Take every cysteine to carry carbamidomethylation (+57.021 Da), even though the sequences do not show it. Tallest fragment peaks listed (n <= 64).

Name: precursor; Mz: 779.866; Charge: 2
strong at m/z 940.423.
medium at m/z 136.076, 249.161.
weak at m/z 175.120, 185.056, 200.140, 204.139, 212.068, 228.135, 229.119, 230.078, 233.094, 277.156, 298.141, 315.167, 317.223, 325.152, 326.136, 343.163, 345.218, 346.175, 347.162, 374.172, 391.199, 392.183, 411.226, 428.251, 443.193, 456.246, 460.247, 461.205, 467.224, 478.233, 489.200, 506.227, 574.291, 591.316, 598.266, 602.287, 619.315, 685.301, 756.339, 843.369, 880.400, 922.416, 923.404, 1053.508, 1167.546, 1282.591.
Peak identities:
| m/z | ion |
|---|---|
| 175.12 | y1 |
| 467.22 | y3 |
| 598.27 | y4 |
| 685.30 | y5 |
| 756.34 | y6 |
| 843.37 | y7 |
| 940.42 | y8 |
| 1053.51 | y9 |
| 1167.55 | y10 |
| 277.16 | b2 |
| 392.18 | b3 |
| 506.23 | b4 |
| 619.32 | b5 |
| 922.42 | y8-H2O |
| 923.40 | y8-NH3 |
| 374.17 | b3-H2O |
| 489.20 | b4-NH3 |
| 602.29 | b5-NH3 |
| 249.16 | a2 |
| 478.23 | a4 |
| 591.32 | a5 |
| 200.14 | int(NL-CO) |
| 228.14 | int(NL) |
| 229.12 | int(LD) |
| 230.08 | int(DN) |
| 343.16 | int(LDN) |
| 456.25 | int(LDNL) |
| 136.08 | imm. Y |
Proposed peptides:
- YLDNLPSASMYER - 99%
Mods: none
Molecular formula: C68H103N17O23S
Monoisotopic mass: 1557.7133 Da
Share of listed intensity explained: 77%
Stretches of unproven order: Y1-L2, Y11-E12

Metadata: The sample was taken from Homo sapiens. For these spectra the fragmentation method was HCD.